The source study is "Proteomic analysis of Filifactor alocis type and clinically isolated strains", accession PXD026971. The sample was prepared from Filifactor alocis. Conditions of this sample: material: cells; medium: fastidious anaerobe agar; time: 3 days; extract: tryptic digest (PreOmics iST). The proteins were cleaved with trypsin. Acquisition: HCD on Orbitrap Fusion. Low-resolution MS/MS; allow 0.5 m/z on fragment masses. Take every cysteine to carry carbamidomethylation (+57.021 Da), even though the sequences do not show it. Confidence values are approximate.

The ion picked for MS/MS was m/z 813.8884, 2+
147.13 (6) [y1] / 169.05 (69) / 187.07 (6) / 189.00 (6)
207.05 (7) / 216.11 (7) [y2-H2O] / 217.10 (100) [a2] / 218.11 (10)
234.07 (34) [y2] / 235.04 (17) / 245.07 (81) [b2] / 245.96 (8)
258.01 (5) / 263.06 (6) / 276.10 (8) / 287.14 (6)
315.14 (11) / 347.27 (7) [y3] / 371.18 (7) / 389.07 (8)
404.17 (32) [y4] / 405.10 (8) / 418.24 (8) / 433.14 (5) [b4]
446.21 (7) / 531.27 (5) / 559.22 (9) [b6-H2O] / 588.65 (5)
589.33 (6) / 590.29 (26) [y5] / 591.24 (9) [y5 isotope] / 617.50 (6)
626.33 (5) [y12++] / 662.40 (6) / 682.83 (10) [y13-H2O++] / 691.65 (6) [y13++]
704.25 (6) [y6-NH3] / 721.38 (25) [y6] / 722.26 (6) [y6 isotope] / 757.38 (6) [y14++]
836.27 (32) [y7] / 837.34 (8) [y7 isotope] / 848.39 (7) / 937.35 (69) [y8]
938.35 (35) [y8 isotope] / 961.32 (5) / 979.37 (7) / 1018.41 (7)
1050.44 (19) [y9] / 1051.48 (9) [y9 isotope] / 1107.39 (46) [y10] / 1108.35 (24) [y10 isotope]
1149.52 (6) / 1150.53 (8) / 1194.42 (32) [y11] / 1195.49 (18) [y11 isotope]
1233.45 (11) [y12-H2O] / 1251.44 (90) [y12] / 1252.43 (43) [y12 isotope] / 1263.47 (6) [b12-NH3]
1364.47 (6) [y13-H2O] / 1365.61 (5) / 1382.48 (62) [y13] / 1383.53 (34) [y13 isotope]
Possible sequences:
1) LMMGSGLTDMWGISK [99%]
PTMs: none
Elemental formula: C70H115N17O21S3
Intensity explained: 77%
Bonds covered: 14 of 14
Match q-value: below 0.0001
Source protein: Glutaconate CoA-transferase subunit A (gctA, D6GTN1)
Precursor neutral mass: 1625.762 Da